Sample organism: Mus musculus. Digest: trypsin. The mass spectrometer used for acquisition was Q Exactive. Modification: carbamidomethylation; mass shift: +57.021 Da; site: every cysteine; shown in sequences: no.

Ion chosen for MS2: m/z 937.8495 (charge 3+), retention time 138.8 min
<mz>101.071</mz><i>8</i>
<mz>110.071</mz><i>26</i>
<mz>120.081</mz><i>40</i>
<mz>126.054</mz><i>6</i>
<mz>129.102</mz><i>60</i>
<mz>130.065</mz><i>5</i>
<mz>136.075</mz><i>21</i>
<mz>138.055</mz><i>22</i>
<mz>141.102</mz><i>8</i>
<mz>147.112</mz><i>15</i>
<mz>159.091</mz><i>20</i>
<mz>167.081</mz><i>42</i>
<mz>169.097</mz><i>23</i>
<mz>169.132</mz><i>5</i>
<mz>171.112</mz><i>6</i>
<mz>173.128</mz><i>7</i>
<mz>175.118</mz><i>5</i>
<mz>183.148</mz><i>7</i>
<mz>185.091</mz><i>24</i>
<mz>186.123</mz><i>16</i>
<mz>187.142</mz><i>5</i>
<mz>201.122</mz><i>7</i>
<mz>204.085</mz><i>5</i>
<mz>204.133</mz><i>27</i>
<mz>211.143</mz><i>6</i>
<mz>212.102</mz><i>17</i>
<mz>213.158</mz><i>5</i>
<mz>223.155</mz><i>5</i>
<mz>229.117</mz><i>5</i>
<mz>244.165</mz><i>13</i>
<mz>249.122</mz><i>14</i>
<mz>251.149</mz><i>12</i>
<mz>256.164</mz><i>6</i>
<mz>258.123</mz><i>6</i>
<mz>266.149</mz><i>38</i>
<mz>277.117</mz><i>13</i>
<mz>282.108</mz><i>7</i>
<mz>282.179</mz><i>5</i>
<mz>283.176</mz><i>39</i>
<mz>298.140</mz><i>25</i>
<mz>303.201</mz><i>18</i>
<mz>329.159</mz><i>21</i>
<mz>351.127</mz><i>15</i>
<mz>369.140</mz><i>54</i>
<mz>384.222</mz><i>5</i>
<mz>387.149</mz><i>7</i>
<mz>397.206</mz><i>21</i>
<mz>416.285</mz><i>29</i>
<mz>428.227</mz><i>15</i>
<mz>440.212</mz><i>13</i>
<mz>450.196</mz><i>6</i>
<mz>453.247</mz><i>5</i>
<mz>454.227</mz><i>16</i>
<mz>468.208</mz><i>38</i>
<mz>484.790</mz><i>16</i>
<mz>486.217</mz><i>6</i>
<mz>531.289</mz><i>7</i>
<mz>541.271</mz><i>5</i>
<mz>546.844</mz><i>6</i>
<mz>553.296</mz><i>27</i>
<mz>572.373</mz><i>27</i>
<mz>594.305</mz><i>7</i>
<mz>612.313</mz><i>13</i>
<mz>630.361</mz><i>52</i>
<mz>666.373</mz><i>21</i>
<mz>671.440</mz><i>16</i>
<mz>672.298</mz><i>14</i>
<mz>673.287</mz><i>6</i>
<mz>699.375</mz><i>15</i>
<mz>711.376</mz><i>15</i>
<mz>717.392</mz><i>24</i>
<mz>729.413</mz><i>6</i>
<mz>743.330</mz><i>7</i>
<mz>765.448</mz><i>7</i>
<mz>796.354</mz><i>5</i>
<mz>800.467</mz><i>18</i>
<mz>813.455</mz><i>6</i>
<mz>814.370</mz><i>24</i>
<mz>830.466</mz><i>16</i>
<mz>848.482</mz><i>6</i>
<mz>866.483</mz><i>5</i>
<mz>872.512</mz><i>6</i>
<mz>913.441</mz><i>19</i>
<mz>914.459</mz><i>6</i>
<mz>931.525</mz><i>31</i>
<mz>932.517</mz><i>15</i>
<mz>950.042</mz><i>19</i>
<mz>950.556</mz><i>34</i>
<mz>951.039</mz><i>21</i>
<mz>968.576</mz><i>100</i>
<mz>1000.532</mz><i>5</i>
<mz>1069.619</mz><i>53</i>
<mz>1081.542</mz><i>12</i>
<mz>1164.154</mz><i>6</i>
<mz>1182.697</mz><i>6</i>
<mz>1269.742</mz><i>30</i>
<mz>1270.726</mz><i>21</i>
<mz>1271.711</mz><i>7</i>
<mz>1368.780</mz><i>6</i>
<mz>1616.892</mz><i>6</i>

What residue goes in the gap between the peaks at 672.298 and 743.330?
They sit 71.032 apart, and that matches alanine (A) (residue mass 71.037).

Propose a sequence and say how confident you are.
DSPSVWAAVPGKTFVSITPAEVGVLVGK [99%]

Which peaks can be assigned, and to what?
120.08 = immonium F, 129.10 = y1-H2O, 147.11 = y1, 159.09 = immonium W, 186.12 = y2-H2O, 204.13 = y2, 256.16 = internal VGV, 282.11 = b3-H2O, 283.18 = internal PGK, 298.14 = internal PAE, 303.20 = y3, 329.16 = internal WAA, 369.14 = b4-H2O, 384.22 = internal PGKT, 387.15 = b4, 397.21 = internal PAEV, 416.29 = y4, 428.23 = internal VWAA, 454.23 = internal PAEVG, 468.21 = b5-H2O, 484.79 = y10²⁺, 486.22 = b5, 531.29 = internal PGKTF, 541.27 = internal PSVWA, 553.30 = internal PAEVGV, 572.37 = y6, 612.31 = internal PSVWAA, 630.36 = internal PGKTFV, 671.44 = y7, 672.30 = b6, 743.33 = b7, 796.35 = b8-H2O, 814.37 = b8, 913.44 = b9, 950.04 = y19²⁺, 950.56 = y10-H2O, 968.58 = y10, 1069.62 = y11, 1182.70 = y12, 1269.74 = y13